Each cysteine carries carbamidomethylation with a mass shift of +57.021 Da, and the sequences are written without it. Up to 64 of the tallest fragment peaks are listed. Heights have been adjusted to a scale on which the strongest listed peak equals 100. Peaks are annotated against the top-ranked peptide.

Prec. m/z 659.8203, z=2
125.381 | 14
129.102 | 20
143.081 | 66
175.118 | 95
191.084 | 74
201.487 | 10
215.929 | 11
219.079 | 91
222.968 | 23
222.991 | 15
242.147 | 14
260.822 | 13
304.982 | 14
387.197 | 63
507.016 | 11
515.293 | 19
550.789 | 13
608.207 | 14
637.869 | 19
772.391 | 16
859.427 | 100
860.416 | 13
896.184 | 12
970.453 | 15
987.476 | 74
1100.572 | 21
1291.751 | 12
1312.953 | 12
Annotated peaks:
- y1, 175.118
- a2, 191.084
- b2, 219.079
- int. IQ, 242.147
- y3, 387.197
- y4, 515.293
- y9(2+), 550.789
- y6, 772.391
- y7, 859.427
- y8-NH3, 970.453
- y8, 987.476
- y9, 1100.572
Top candidate: SMIQSQEKPDR (0.99)
Modifications: none
Theoretical neutral mass: 1317.6347 Da
Precursor error: -6.6 ppm
Cleavages seen: 7 of 10
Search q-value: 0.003
Protein's organism: Mus musculus
Precursor neutral mass: 1317.626 Da
Specificity: one end was not made by the enzyme
Stretches of unproven order: S1-M2, Q6-E7, P9-D10

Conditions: The sample derives from Mus musculus. Conditions of this sample: material: male germ cells; fraction: fraction 3. Proteolysis was carried out with trypsin. Spectra were recorded on Q Exactive HF using HCD fragmentation.